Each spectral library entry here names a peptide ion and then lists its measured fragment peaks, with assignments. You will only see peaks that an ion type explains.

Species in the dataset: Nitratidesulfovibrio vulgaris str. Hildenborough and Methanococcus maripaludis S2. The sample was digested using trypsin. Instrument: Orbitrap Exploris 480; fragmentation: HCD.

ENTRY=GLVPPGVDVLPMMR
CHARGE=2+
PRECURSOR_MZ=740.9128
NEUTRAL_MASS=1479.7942
Ion m/z, I(rel), assignment
1211.632, 0.140, y11+
1114.580, 0.124, y10+
1017.526, 0.046, y9+
861.436, 0.059, y7+
746.408, 0.053, y6+
606.320, 1.000, y11++
557.794, 0.125, y10++
534.255, 0.044, y4+
175.120, 0.053, y1+
171.114, 0.055, b2+
143.118, 0.031, a2+
//
Probability correct: 99%

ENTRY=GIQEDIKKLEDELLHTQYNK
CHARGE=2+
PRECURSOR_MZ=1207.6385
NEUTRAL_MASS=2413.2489
Ion m/z, I(rel), assignment
1630.841, 0.188, y13+
1502.740, 0.187, y12+
1389.658, 0.168, y11+
1269.670, 0.150, b11+
1260.624, 0.101, y10+
1199.129, 1.000, prec-NH3++
1198.637, 0.296, prec-H2O++
1145.605, 0.181, y9+
1135.083, 0.235, b19++ isotope
1134.578, 0.128, b19++
1077.544, 0.133, b18++
1025.613, 0.135, b9+
937.019, 0.217, y15++ isotope
936.524, 0.141, y15++
912.521, 0.186, b8+
903.479, 0.149, y7+
790.388, 0.344, y6+
656.323, 0.168, b6+
653.329, 0.292, y5+
552.280, 0.127, y4+
543.240, 0.202, b5+
424.222, 0.098, y3+
129.102, 0.246, y1-H2O+
//
Probability correct: 99%

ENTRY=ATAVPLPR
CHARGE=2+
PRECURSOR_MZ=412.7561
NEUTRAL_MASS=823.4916
Ion m/z, I(rel), assignment
652.416, 0.275, y6+
581.380, 0.093, y5+
482.310, 1.000, y4+
465.285, 0.020, y4-NH3+
385.258, 0.017, y3+
343.199, 0.022, b4+
315.204, 0.064, a4+
272.173, 0.056, y2+
255.146, 0.078, y2-NH3+
244.130, 0.083, b3+
241.659, 0.099, y4++
226.119, 0.387, b3-H2O+
197.129, 0.051, internal VP
175.120, 0.037, y1+
173.093, 0.093, b2+
171.113, 0.016, internal AV
155.082, 0.124, b2-H2O+
145.098, 0.085, a2+
143.118, 0.068, internal AV-CO
//
Probability correct: 99%

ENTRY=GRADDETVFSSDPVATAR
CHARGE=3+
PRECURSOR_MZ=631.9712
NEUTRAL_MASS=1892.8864
Ion m/z, I(rel), assignment
1280.549, 0.090, b12+
1050.526, 0.271, y10+
991.453, 0.142, b9+
903.457, 0.346, y9+
844.384, 0.630, b8+
745.313, 0.450, b7+
729.394, 0.156, y7+
727.304, 0.290, b7-H2O+
644.264, 0.121, b6+
614.368, 1.000, y6+
517.314, 0.076, y5+
515.222, 0.083, b5+
418.243, 0.151, y4+
307.686, 0.212, y6++
235.109, 0.086, internal FS
175.120, 0.077, y1+
120.081, 0.586, immonium F
//
Probability correct: 99%

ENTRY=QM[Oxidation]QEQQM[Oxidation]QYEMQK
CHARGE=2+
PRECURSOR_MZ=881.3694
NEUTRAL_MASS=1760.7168
Ion m/z, I(rel), assignment
1486.626, 0.204, y11+
1358.577, 0.279, y10+
1229.540, 0.337, y9+
1212.503, 0.207, y9-NH3+
1165.529, 0.154, y9-CH4SO+
1101.469, 0.457, y8+
1084.461, 0.255, y8-NH3+
973.417, 0.530, y7+
872.362, 1.000, prec-H2O++
826.381, 0.202, y6+
808.369, 0.436, y6-H2O+
772.297, 0.333, b6-NH3+
698.324, 0.294, y5+
644.240, 0.218, b5-NH3+
535.255, 0.319, y4+
516.173, 0.455, b4-NH3+
515.193, 0.253, b4-H2O+
406.214, 0.461, y3+
387.133, 0.495, b3-NH3+
386.168, 0.152, internal QEQ
276.101, 0.512, b2+
275.173, 0.258, y2+
259.076, 0.457, b2-NH3+
258.146, 0.251, y2-NH3+
258.110, 0.304, internal QE
147.113, 0.212, y1+
129.103, 0.223, y1-H2O+
101.072, 0.238, a1+
//
Probability correct: 95%

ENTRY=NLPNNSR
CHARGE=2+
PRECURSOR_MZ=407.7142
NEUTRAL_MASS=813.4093
Ion m/z, I(rel), assignment
587.292, 1.000, y5+
570.264, 0.047, y5-NH3+
490.238, 0.100, y4+
473.213, 0.022, y4-NH3+
376.196, 0.026, y3+
359.171, 0.014, y3-NH3+
326.148, 0.015, internal PNN
294.149, 0.246, y5++
285.638, 0.029, y5-NH3++
228.135, 0.065, b2+
212.106, 0.023, internal PN
200.140, 0.514, a2+
184.109, 0.014, internal PN-CO
175.120, 0.059, y1+
158.094, 0.018, y1-NH3+
//
Probability correct: 99%